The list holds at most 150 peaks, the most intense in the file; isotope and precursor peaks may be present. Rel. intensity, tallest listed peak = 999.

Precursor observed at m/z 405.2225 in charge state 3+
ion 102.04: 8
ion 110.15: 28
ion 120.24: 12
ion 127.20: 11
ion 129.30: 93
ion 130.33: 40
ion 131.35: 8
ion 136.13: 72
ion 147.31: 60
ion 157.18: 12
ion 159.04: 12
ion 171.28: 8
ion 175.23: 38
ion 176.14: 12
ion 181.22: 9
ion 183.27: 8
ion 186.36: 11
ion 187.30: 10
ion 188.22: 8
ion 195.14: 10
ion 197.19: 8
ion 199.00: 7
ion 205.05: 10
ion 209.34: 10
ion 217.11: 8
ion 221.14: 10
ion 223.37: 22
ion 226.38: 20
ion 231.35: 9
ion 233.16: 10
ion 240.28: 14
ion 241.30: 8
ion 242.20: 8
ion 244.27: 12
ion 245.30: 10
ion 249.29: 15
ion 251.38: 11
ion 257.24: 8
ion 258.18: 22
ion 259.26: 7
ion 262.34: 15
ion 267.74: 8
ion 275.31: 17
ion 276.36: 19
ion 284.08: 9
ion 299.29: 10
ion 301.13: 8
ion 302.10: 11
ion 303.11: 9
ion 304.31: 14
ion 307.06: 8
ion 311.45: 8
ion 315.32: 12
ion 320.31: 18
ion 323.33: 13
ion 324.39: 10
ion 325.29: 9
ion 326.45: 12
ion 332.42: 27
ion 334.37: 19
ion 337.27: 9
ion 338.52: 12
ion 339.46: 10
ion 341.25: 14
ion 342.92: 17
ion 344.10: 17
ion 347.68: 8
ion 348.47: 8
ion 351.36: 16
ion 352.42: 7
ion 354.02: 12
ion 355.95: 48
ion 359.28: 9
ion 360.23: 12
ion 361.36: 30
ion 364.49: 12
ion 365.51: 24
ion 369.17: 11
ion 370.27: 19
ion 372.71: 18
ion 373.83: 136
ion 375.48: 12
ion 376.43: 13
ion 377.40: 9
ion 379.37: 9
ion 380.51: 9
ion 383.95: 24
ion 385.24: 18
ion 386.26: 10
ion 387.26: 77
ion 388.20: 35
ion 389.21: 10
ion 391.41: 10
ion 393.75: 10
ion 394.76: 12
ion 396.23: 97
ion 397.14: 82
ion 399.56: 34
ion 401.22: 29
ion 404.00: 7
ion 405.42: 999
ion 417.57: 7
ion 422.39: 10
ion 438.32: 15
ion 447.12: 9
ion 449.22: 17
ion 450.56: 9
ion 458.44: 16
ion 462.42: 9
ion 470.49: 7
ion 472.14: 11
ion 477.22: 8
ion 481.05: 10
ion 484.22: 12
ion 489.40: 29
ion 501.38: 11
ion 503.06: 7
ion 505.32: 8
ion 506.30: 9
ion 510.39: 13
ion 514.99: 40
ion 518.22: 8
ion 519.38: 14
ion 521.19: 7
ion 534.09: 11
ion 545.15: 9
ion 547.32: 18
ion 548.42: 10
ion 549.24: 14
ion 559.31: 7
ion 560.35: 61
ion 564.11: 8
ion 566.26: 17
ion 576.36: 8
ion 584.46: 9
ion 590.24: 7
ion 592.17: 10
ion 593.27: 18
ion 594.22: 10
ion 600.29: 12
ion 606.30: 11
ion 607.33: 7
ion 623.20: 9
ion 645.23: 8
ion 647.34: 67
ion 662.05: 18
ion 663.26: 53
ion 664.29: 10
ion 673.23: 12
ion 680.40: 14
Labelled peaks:
m/z 147.31: y1
m/z 663.26: y5
m/z 332.42: y5++
m/z 159.04: b2
m/z 120.24: F immonium
m/z 136.13: Y immonium
m/z 664.29: y5 M+1
Assignment: TGGTAYIQKFK
Estimated probability: 0.70
Measured neutral mass: 1212.646 Da

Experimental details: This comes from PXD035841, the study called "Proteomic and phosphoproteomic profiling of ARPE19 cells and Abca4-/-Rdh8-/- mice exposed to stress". Species in the dataset: Homo sapiens and Mus musculus. The peptides come from proteins digested with trypsin. Peptides were fragmented with HCD and the spectra were recorded on Orbitrap Fusion Lumos. Fragments were measured at unit resolution, so match them within 0.5 m/z.